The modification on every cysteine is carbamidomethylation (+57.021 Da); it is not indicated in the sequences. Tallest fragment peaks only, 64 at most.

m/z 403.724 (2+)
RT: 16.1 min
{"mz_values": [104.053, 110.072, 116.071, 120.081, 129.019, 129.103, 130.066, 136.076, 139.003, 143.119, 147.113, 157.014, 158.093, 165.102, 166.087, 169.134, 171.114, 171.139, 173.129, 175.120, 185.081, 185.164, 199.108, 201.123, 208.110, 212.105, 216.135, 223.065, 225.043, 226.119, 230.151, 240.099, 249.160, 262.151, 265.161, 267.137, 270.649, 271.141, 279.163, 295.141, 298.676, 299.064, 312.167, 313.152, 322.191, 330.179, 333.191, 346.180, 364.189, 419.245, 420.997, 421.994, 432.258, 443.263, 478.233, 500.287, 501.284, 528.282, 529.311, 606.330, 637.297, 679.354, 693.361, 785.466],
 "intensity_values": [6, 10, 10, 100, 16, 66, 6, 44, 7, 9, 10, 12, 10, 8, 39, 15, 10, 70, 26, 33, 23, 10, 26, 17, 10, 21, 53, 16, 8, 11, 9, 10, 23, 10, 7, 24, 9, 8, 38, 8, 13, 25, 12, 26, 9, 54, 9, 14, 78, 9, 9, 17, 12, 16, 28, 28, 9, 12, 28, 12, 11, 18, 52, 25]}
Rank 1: ISKNPTF
Match confidence: 99%
Modified residues: none | Elemental formula: C37H59N9O11 | Matched intensity: 38% | Cleavages seen: 6 of 6 | Source protein: Cell growth-regulating nucleolar protein (LYAR, Q9NX58) | Residues: 362-368 | Species: Homo sapiens | Stretches of unproven order: none
Fragment assignments: immonium F (120.081), y1+ (166.087), a2+ (173.129), b2+ (201.123), b5-NH3++ (262.151), y2+ (267.137), internal NPT-H2O (295.141), internal SKN-H2O (312.167), internal NPT (313.152), internal SKN (330.179), y3-H2O+ (346.180), y3+ (364.189), b4+ (443.263), y4+ (478.233), y5+ (606.330), y6+ (693.361)

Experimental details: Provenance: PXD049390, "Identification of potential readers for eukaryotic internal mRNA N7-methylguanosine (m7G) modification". Sampled organism(s): Homo sapiens. The sample: strain: HepG2; material: cell lysate; extract: biotinylated RNA probe streptavidin pull-down; fraction: gel band 05. Proteins were proteolysed with trypsin. Instrument for these spectra: Orbitrap Fusion Lumos.